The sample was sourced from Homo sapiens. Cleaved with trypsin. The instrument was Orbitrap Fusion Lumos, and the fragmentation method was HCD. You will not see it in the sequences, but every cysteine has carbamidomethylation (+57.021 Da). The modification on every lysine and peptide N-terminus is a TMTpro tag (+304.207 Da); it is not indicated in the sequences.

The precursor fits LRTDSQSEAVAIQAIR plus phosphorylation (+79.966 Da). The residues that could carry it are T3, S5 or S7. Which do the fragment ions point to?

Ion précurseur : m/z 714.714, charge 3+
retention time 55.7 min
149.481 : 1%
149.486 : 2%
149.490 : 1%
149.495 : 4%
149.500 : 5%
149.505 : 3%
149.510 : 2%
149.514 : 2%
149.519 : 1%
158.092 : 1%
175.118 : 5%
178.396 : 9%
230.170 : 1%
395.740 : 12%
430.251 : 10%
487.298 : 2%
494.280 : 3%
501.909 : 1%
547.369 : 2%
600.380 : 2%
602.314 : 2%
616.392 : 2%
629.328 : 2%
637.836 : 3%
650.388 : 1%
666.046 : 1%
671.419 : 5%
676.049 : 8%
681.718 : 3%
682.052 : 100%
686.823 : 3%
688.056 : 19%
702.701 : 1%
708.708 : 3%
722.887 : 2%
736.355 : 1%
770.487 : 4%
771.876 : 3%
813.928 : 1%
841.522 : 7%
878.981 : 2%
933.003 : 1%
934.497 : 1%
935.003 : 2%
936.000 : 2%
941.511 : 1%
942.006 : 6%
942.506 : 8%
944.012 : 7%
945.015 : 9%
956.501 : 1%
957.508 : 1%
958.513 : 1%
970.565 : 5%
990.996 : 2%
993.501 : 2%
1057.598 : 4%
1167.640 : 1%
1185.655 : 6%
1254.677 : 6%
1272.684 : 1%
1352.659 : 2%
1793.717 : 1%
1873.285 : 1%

Looking at b4 2+ at 395.740 and y12 at 1352.659, the match is with S5, not with T3. Compatible with y10 at 1057.598 and y11 at 1185.655: S5. Not compatible: S7. The site turns out to be S5: LRTDS(ph)QSEAVAIQAIR.

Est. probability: 99%
Assigned peaks:
  158.092 y1-NH3
  175.118 y1
  395.740 b4 2+
  430.251 b5-H3PO4 2+
  487.298 y4
  494.280 b6-H3PO4 2+
  600.380 y5
  602.314 b8-H3PO4 2+
  637.836 b9-H3PO4 2+
  671.419 y6
  682.052 prec-H3PO4 3+
  686.823 b9 2+
  708.708 prec-H2O 3+
  722.887 b11-H3PO4 2+
  736.355 b10 2+
  770.487 y7
  771.876 b11 2+
  813.928 y15-H3PO4 2+
  841.522 y8
  878.981 b14-H3PO4 2+
  970.565 y9
  1057.598 y10
  1167.640 y11-H2O
  1185.655 y11
  1254.677 y12-H3PO4
  1352.659 y12